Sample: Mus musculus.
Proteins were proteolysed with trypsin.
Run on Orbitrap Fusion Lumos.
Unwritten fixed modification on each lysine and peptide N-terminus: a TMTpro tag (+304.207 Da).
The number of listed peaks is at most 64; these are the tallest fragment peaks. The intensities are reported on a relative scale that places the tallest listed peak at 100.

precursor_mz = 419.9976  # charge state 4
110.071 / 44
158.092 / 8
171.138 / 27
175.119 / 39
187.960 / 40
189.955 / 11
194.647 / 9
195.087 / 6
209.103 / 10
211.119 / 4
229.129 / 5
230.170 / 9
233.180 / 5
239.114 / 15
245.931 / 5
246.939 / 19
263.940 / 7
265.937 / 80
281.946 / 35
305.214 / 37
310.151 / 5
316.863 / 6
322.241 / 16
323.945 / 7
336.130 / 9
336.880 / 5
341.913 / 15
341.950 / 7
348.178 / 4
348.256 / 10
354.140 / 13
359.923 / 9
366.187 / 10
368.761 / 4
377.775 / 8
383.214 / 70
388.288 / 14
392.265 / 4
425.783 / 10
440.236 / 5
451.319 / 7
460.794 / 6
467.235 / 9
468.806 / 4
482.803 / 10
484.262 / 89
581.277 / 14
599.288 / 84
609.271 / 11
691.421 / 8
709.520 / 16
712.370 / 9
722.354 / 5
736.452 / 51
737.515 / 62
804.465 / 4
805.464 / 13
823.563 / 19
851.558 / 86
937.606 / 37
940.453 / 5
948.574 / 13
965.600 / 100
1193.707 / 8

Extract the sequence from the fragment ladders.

At charge 4+, a precursor m/z of 419.9976 gives a neutral mass of 1675.961 Da.

y ions, from the C-terminus, starting at water plus a proton (19.018):
y1 175.119: +156.101 = R
y3 383.214: +208.095 = a gap consistent with A + H
y4 484.262: +101.048 = T
y5 599.288: +115.026 = D
y6 712.370: +113.082 = L/I
y8 940.453: +228.083 = a gap consistent with M + P, or N + N
Taking the last y ion from MH+ leaves 736.52 = K(+304.21) with the terminal +304.21

We read the b series from the N-terminus, starting from a proton (1.007):
b1 737.515: +736.508 = K(+304.21) with the terminal +304.21
b2 851.558: +114.043 = N
b3 965.600: +114.042 = N
b5 1193.707: +228.107 = a gap consistent with D + L/I, or E + V, or M + P

That gives KNNLDT[gap 208.095]R; these steps do not settle the rest. Read L as L or I.

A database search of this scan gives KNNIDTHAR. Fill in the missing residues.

HA weighs 208.096, for the gap of 208.095.
Peptide mass: 1675.961 Da (calculated).

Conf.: 99%
Assigned peaks:
ion	m/z
b3	965.600
y4	484.262
b2	851.558
y5	599.288
y3	383.214
b1	737.515
imm(H)	110.071
y1	175.119
a3	937.606
tag ion	305.214
a2	823.563
a1	709.520
TH internal	239.114
y5-H2O	581.277
b3-NH3	948.574
DTH internal	354.140
y3-NH3	366.187
HA internal	209.103
y4-NH3	467.235
DTH-H2O internal	336.130
y6	712.370
y1-NH3	158.092
b5	1193.707
y8	940.453
y2-NH3	229.129
THA internal	310.151
TH-CO internal	211.119
y6-NH3²⁺	348.178